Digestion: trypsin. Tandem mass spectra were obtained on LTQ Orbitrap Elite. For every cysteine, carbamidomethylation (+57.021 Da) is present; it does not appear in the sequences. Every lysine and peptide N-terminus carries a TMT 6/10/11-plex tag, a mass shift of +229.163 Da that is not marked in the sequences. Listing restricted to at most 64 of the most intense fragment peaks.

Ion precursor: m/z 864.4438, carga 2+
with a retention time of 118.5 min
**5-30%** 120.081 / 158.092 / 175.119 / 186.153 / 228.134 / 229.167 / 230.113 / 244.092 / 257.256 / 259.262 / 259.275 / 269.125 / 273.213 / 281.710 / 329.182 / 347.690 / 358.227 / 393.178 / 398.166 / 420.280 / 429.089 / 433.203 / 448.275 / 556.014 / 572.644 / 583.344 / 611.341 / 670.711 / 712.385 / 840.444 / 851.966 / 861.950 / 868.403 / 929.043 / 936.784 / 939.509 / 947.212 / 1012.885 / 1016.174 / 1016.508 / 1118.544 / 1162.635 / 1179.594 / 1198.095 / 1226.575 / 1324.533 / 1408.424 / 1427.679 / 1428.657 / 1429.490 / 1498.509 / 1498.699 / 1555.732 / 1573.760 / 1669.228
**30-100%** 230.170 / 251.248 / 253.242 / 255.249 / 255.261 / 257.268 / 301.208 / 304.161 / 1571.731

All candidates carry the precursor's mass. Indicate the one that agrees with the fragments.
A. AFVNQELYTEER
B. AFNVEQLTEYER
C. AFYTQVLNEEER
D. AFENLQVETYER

C = AFYTQVLNEEER.

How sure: 99%
Annotation: F immonium = 120.08 | y1-NH3 = 158.09 | y1 = 175.12 | tag ion = 230.17 | a1 = 273.21 | b1 = 301.21 | y2 = 304.16 | internal TQV = 329.18 | internal YTQ = 393.18 | a2 = 420.28 | y3 = 433.20 | b2 = 448.28 | a3 = 583.34 | b3 = 611.34 | b4 = 712.39 | b5 = 840.44 | b6 = 939.51 | y8 = 1016.51 | y11 = 1427.68